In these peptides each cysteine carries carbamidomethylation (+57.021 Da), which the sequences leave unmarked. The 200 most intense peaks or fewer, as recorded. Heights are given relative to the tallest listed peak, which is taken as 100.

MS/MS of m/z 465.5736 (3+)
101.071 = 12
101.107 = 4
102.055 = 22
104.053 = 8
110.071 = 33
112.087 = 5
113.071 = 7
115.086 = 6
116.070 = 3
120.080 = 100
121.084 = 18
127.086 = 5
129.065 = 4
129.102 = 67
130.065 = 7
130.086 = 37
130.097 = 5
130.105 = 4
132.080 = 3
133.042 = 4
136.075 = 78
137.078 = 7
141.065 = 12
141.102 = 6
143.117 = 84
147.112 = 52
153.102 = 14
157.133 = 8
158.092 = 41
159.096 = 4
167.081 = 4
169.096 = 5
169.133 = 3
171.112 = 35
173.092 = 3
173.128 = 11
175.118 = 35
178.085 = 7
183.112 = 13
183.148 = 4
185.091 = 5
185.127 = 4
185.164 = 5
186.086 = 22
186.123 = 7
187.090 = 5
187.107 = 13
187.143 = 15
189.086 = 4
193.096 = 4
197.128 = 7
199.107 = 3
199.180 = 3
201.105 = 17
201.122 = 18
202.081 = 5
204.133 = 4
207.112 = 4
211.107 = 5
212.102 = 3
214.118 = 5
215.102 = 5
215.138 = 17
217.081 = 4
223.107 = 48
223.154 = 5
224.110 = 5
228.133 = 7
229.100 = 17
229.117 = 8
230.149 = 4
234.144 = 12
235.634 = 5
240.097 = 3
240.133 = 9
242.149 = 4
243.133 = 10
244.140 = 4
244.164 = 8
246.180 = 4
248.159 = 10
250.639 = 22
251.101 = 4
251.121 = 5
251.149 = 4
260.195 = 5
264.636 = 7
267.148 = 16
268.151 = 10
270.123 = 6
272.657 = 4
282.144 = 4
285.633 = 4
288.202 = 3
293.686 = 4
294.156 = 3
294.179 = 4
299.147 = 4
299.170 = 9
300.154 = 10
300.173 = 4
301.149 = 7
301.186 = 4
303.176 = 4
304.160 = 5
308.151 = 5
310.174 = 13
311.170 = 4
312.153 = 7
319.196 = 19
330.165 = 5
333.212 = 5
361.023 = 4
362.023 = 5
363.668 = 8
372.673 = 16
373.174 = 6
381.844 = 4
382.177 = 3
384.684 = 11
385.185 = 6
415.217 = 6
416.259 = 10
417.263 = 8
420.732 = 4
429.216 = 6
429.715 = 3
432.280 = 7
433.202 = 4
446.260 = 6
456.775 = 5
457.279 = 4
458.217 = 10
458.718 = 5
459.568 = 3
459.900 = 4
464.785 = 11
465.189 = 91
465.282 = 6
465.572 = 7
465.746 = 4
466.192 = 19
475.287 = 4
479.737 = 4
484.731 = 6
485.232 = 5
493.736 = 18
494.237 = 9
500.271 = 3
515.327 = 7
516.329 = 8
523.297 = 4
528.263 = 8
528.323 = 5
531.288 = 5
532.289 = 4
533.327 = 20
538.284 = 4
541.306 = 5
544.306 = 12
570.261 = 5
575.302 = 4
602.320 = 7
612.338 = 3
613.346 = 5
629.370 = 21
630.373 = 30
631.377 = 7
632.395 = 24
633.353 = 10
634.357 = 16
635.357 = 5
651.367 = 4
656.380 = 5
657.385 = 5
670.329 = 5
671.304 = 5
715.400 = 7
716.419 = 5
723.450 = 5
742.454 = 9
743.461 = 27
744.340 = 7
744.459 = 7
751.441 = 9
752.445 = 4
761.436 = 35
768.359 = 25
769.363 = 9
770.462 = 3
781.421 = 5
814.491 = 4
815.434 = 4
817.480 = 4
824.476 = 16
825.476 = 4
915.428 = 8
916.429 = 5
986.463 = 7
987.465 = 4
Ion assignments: 120.08 [imm. F], 136.08 [imm. Y], 129.10 [y1-H2O], 147.11 [y1], 130.09 [y1-NH3], 110.07 [imm. H], 102.06 [imm. E], 493.74 [b8++], 121.08 [imm. F 13C], 372.67 [b6++], 310.17 [y2], 633.35 [y5-H2O], 494.24 [b8++ 13C], 528.26 [b4], 363.67 [b6-H2O++], 137.08 [imm. Y 13C], 986.46 [b8], 744.34 [b6], 312.15 [SEI-H2O internal], 465.57 [precursor+++], 264.64 [b4++], 484.73 [b8-H2O++], 373.17 [b6++ 13C], 429.22 [b7++], 112.09 [imm. R-NH3], 485.23 [b8-H2O++ 13C], 330.17 [SEI internal], 308.15 [b5++], 244.14 [b2], 299.15 [b5-H2O++], 651.37 [y5], 987.47 [b8 13C], 538.28 [y4], 459.90 [precursor-NH3+++], 101.11 [imm. K], 459.57 [precursor-H2O+++], 429.72 [b7++ 13C], 500.27 [a4]
Suggested sequence: SRFHSEIEVYK (0.99)
Mods: none
Formula: C63H95N17O19
Calculated monoisotopic mass: 1393.6990 Da
Matched intensity: 28%
Cleavages seen: 8 of 10
From protein: Envoplakin-like (LOC115575925, A0A671TZM8)
Protein positions: 668-678
Residues the ladder does not order: S1-R2, F3-H4
Likely co-fragmented peptide: NALNVLQR/2 at m/z 464.27, with 175.12 [y1], 186.09 [b2], 299.17 [b3], 303.18 [y2], 416.26 [y3], 515.33 [y4], 629.37 [y5], 742.45 [y6]

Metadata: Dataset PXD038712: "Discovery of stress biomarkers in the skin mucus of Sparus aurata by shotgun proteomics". Organism: Sparus aurata. The enzyme used for digestion was trypsin. Acquisition instrument: Q Exactive.